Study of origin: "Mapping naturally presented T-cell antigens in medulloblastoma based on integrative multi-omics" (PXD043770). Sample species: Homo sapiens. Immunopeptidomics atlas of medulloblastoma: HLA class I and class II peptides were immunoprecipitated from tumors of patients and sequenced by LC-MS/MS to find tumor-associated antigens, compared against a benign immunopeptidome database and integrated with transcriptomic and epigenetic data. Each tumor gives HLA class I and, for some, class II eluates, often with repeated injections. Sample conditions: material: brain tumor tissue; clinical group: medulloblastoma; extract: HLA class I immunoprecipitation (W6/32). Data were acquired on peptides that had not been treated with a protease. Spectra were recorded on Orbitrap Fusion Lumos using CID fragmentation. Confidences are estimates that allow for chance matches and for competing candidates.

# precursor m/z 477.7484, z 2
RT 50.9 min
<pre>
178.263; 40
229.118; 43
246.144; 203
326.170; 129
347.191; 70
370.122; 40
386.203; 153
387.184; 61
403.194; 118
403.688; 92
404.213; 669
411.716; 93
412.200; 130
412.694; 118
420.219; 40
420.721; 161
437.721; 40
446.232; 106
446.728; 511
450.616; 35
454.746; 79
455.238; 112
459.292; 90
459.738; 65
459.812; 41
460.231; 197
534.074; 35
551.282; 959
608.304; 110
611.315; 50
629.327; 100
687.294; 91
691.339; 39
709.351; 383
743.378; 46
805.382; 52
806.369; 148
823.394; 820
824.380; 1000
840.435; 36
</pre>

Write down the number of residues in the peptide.
Residues: 9.

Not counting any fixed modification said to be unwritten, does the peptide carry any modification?
None to report.

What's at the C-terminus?
Leucine or isoleucine, symbol L/I.

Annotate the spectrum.
- y2 +NL, 246.144
- y3 +T, 347.191
- y4 +G, 404.213
- y6 +PQ, 629.327
- b3 +IPD, 326.170
- b5 +PQ, 551.282
- b6 +G, 608.304
- b7 +T, 709.351
- b8 +N, 823.394
- y2-NH3, 229.118
- y4-H2O, 386.203
- y4-NH3, 387.184
- y6-H2O, 611.315
- y8-NH3, 824.380
- b7-H2O, 691.339
- b8-H2O, 805.382
- b8-NH3, 806.369

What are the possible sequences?
IPDPQGTNL
Estimated confidence: confident

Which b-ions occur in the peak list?
b3, b5, b6, b7 and b8.